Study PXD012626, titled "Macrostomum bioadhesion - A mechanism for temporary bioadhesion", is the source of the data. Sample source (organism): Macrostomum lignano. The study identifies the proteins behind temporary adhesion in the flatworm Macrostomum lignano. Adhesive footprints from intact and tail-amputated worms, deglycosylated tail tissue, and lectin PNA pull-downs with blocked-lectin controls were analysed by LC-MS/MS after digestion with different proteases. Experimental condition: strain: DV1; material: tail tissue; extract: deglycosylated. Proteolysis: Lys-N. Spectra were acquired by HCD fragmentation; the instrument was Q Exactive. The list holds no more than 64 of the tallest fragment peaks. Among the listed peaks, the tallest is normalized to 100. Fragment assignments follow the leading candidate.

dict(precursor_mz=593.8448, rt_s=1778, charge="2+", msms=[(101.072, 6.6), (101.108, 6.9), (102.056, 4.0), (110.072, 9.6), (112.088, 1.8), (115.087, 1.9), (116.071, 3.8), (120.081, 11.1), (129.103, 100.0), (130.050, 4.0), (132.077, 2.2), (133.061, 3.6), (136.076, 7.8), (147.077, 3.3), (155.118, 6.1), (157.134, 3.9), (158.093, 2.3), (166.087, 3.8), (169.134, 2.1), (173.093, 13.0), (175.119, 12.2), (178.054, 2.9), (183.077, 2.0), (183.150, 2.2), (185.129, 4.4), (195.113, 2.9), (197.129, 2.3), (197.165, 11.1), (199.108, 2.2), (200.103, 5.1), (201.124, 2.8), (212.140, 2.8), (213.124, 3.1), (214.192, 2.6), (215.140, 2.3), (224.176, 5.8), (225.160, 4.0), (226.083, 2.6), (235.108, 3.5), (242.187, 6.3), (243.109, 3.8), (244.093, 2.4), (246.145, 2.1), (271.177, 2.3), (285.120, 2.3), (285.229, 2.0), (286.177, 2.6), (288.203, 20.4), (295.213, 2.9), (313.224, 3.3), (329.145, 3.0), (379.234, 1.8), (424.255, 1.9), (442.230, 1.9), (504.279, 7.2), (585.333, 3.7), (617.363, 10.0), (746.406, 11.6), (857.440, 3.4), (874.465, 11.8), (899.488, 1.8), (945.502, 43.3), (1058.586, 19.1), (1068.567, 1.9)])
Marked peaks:
175.119 y_1+
288.203 y_2+
504.279 y_4+
617.363 y_5+
746.406 y_6+
874.465 y_7+
945.502 y_8+
1058.586 y_9+
242.187 b_2+
313.224 b_3+
899.488 b_8+
158.093 y_1-NH3+
271.177 y_2-NH3+
857.440 y_7-NH3+
224.176 b_2-H2O+
225.160 b_2-NH3+
295.213 b_3-H2O+
424.255 b_4-NH3+
101.108 a_1+
214.192 a_2+
285.229 a_3+
585.333 p-NH3++
157.134 LA-CO internal
185.129 LA internal
200.103 AQ internal
201.124 IS internal
329.145 AQE internal
442.230 LAQE internal
101.072 immonium Q
102.056 immonium E
112.088 immonium R-NH3
Best candidate: KLAQEISELR (confidence 0.99)
Formula: C51H91N15O17
Mass error: +2.8 ppm
Explained intensity: 49%
Cleavages seen: 8 of 9
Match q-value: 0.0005
Measured neutral mass: 1185.675 Da
Specificity: one end was not made by the enzyme